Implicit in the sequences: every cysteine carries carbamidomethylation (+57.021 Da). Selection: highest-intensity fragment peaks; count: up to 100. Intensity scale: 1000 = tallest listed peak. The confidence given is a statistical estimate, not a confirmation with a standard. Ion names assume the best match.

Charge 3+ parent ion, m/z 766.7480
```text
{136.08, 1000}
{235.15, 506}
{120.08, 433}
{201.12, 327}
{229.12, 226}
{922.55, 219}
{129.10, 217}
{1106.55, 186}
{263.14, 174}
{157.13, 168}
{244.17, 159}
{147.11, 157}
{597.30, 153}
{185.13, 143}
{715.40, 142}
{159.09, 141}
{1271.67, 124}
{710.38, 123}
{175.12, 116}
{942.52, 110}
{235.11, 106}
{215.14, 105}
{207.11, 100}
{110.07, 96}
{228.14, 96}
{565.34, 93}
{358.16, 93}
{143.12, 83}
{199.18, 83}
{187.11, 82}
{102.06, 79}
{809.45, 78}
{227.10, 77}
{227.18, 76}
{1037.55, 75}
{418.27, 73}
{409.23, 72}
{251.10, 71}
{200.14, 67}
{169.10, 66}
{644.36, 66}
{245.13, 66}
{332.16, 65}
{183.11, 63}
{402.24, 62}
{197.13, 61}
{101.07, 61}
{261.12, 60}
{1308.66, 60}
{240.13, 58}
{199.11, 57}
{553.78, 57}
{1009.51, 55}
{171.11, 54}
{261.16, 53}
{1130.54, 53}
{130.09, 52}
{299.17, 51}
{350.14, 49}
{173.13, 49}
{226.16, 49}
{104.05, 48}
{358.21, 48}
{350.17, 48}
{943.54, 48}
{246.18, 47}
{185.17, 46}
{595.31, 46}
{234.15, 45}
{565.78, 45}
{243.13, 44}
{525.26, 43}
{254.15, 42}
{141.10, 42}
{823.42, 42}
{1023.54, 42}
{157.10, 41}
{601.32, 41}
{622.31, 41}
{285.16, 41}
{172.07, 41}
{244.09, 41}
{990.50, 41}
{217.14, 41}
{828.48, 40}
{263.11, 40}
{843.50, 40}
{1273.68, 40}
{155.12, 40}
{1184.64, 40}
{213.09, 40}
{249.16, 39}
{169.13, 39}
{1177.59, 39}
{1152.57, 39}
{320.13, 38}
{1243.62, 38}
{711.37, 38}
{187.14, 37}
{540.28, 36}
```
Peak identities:
147.11: y1+
244.17: y2+
402.24: y4+
644.36: y6+
715.40: y7+
828.48: y8+
942.52: y9+
261.12: b2+
1130.54: b10+
565.78: b10++
1243.62: b11+
622.31: b11++
129.10: y1-H2O+
130.09: y1-NH3+
226.16: y2-H2O+
299.17: NLA internal
102.06: imm. E
136.08: imm. Y
Proposed sequence: YPEPSKEAIDLLNLAIESAPK
How sure: 99%
Modified residues: none
Formula: C104H168N24O34
Calculated monoisotopic mass: 2297.2155 Da
Precursor mass error: +2.9 ppm
Intensity explained: 26%
Cleavages seen: 10 of 20
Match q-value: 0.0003
Source protein: RNA-binding protein RMD9, mitochondrial (RMD9, Q5A2V2)
Protein positions: 410-430
Organism: Candida albicans
Measured neutral mass: 2297.222 Da
Residues whose order the peaks leave open: Y1-P2, E3-D10, I16-E17, S18-A19
Further peaks fit a co-eluting peptide: VYSFDPFIFALSK/2 at m/z 767.41, with y2+ 234.15, b2+ 263.14, b3+ 350.17, y4+ 418.27, y8+ 922.55, y10+ 1184.64, y11+ 1271.67

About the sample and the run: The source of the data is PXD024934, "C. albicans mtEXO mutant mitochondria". Biological source: Candida albicans. Conditions of this sample: material: isolated mitochondria; extract: FASP trypsin digest. Proteins were subjected to digestion with trypsin. Recorded with HCD fragmentation (instrument: LTQ Orbitrap Elite).